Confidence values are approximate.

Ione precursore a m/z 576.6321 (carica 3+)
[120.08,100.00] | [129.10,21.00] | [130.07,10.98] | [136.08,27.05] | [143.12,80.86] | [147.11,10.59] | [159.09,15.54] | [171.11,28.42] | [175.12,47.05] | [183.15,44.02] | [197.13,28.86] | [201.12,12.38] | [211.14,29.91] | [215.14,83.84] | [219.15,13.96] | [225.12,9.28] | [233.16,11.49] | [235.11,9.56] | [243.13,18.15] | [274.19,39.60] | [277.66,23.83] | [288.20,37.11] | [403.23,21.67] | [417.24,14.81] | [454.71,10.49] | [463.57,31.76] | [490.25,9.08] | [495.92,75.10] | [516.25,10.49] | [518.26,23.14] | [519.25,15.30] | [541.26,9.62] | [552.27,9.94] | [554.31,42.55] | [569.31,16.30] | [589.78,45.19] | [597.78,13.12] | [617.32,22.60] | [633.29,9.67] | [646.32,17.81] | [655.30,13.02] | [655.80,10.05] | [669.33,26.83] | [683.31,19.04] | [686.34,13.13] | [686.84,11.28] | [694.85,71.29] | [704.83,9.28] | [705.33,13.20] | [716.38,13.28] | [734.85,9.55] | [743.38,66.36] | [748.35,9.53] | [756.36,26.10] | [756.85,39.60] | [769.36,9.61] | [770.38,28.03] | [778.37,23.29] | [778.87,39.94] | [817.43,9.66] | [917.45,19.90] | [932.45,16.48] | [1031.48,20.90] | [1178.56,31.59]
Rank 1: ELPPLFNFTDHELR
Probability correct: 99%
PTMs: none
Molecular formula: C80H118N20O23
Theoretical neutral mass: 1726.8679 Da
Precursor mass error: +3.8 ppm
Bonds covered: 12 of 13
From protein: Protein kinase domain-containing protein (100117808, A0A7M7M2H8)
Location: 406-419
Protein's organism: Nasonia vitripennis
Measured neutral mass: 1726.874 Da
Peak assignments:
ion	m/z
F immonium	120.08
y1	175.12
int LP-28	183.15
int LP	211.14
a2	215.14
b2-18	225.12
b2	243.13
y4(2+)	277.66
y2	288.20
y3	417.24
y11(3+)	463.57
y12(3+)	495.92
y8(2+)	516.25
y4	554.31
int PPLFN	569.31
y9(2+)	589.78
y10(2+)	646.32
y5	669.33
y11(2+)	694.85
int PPLFNF	716.38
y12(2+)	743.38
y6	770.38
y7	917.45
y8	1031.48
y9	1178.56

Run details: Species of origin: Nasonia vitripennis. enzyme=trypsin. MS/MS acquired on Q Exactive HF.